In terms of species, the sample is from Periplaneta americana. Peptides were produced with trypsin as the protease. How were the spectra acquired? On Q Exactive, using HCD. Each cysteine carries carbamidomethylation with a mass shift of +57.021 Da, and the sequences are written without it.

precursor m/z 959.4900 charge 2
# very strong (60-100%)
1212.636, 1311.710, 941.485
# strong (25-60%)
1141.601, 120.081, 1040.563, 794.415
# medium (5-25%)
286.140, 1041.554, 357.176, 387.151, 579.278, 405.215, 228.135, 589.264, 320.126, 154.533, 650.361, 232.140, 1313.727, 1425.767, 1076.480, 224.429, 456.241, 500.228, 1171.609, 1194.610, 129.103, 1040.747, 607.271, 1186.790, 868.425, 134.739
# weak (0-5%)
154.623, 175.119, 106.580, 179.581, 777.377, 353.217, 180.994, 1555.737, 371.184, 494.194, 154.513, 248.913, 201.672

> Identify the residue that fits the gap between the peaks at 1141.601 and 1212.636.
It works out to 71.035, which fits alanine (A) (residue mass 71.037).

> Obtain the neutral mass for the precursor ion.
The value is 1916.965 Da, the product of (m/z − 1.00728) and 2.

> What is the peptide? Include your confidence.
SSFN[Deamidated]GIVATVFGSTGFLGR - highly likely

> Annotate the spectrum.
120.081 immonium F | 175.119 y1 | 232.140 y2 | 286.140 int(N[Deamidated]GI) | 320.126 int(FN[Deamidated]G) | 405.215 int(TVFG) | 494.194 b5 | 579.278 a6 | 589.264 b6-H2O | 607.271 b6 | 650.361 y6 | 777.377 b8 | 794.415 y8 | 941.485 y9 | 1141.601 y11 | 1212.636 y12 | 1311.710 y13 | 1555.737 b16-H2O

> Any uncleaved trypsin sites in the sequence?
Missed cleavages: none.

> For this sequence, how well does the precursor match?
That is an error of +1.2 ppm, since the calculated m/z is 959.4889.

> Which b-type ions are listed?
b5, b6 and b8.